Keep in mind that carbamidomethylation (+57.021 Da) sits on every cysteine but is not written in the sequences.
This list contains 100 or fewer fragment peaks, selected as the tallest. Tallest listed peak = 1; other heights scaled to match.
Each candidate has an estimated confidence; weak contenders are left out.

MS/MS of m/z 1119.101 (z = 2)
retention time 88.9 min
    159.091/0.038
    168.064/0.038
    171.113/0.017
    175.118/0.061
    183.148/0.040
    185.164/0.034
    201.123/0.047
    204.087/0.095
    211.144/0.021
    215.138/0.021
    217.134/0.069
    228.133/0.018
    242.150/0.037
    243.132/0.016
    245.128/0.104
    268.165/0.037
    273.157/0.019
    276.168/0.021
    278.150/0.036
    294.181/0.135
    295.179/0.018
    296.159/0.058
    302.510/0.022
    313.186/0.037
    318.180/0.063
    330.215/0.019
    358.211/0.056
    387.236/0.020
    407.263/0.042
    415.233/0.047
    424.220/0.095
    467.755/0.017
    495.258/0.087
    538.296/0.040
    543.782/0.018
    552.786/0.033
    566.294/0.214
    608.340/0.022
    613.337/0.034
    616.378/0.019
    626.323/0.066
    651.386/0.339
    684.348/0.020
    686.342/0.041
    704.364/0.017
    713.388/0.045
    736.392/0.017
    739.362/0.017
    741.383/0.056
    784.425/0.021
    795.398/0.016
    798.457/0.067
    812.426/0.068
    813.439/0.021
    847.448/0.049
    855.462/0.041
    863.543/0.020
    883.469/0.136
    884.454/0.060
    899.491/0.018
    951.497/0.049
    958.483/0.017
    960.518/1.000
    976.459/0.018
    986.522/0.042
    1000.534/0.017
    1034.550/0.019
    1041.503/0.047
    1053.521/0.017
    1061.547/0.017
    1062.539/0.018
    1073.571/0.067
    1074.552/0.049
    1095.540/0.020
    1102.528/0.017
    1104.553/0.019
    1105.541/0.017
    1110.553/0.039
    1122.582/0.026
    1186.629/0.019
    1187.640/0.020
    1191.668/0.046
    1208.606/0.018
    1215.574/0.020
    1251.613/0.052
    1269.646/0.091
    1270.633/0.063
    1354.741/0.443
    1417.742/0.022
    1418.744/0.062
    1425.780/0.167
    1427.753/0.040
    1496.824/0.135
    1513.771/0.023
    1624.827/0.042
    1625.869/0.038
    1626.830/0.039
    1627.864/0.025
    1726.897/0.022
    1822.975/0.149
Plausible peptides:
- IGFPPTQAAPALSSTFPFIFK (prob. 99%)
PTMs: none
Bonds covered: 15 of 20
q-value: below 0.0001
Source protein: Tryptophan--tRNA ligase, cytoplasmic (A0A7M7QWN6)
Residues: 230-250
Protein's organism: Nasonia vitripennis
Order not fixed by the main ion series: I1-G2, P5-T6, P10-A11, P17-F18, F20-K21
Assignments: 960.518: y18++, 1354.741: y12, 651.386: y5, 566.294: internal-PPTQAA, 1425.780: y13, 1822.975: y17, 883.469: b9, 1496.824: y14, 294.181: y2, 245.128: internal-FP, 424.220: internal-PPTQ, 495.258: internal-PPTQA, 217.134: internal-FP-CO, 812.426: b8, 798.457: y6, 1073.571: y9, 318.180: b3, 296.159: internal-PPT, 741.383: b7, 358.211: internal-PFI, 951.497: y18-H2O++, 415.233: b4, 201.123: internal-LS, 713.388: y13++, 986.522: y8, 407.263: y3, 278.150: internal-PPT-H2O, 613.337: b6, 276.168: y2-H2O, 387.236: a4, 1187.640: y10 13C, 1034.550: b11-NH3, 1186.629: y10, 899.491: y7, 171.113: b2, 795.398: b8-NH3

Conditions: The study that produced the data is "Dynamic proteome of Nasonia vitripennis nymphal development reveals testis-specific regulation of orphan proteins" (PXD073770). The sample under study is from Nasonia vitripennis. Proteolysis was carried out with trypsin. Run on Q Exactive HF.